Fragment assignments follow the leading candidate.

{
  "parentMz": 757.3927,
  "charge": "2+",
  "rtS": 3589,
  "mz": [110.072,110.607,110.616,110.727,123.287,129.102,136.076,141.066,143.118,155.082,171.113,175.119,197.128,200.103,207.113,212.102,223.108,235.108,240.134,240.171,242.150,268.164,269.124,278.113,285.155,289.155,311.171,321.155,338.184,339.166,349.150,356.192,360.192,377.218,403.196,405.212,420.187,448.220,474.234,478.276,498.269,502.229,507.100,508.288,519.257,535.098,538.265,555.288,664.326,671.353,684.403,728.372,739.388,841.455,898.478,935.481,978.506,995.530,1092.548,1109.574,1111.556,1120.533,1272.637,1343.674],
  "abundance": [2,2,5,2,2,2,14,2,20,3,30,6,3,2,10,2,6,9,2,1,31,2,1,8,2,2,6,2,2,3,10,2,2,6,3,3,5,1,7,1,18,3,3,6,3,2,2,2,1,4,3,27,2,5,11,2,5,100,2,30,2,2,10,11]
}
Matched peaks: 136.08: immonium Y; 143.12: a2; 155.08: int(PG); 171.11: b2; 175.12: y1; 207.11: int(AY-CO); 212.10: int(NP); 235.11: int(AY); 242.15: b3; 268.16: int(PGI); 269.12: int(NPG); 278.11: int(YN); 321.16: y2-NH3; 338.18: y2; 349.15: int(AYN); 377.22: a4; 405.21: b4; 448.22: int(VAYN); 498.27: y9^2; 502.23: b5-NH3; 508.29: y4; 519.26: b5; 555.29: y10^2; 671.35: y5; 728.37: y6; 841.46: y7; 898.48: y8; 978.51: y9-NH3; 995.53: y9; 1092.55: y10-NH3; 1109.57: y10; 1272.64: y11; 1343.67: y12
Possible sequences:
1. AVAYNPGIGYGLYR	99%
Modifications: none | Calculated mass: 1512.7725 Da | Error: -1.1 ppm | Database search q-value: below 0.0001 | Protein match: Isoleucine--tRNA ligase (ileS, A1B835) | Protein's organism: Paracoccus denitrificans | Observed mass: 1512.771 Da | Stretches of unproven order: A1-V2, G11-L12

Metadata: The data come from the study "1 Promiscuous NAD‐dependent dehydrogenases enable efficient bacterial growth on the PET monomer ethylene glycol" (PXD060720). The origin of the sample is Paracoccus denitrificans SD1. The study asks which enzymes let Paracoccus denitrificans grow on the PET monomer ethylene glycol. Label-free whole-cell proteomics compared cells grown on ethylene glycol with cells grown on glyoxylate, and also profiled laboratory-evolved strains grown on ethylene glycol. Cell pellets lysed in detergent with heat and sonication, reduced (TCEP), alkylated (iodoacetamide), SP3 cleanup and tryptic digest, C18 desalting; nanoLC C18 reversed-phase, Orbitrap, data-independent acquisition. Digested with trypsin. The mass spectrometer used was Orbitrap Exploris 480, with HCD as the fragmentation method.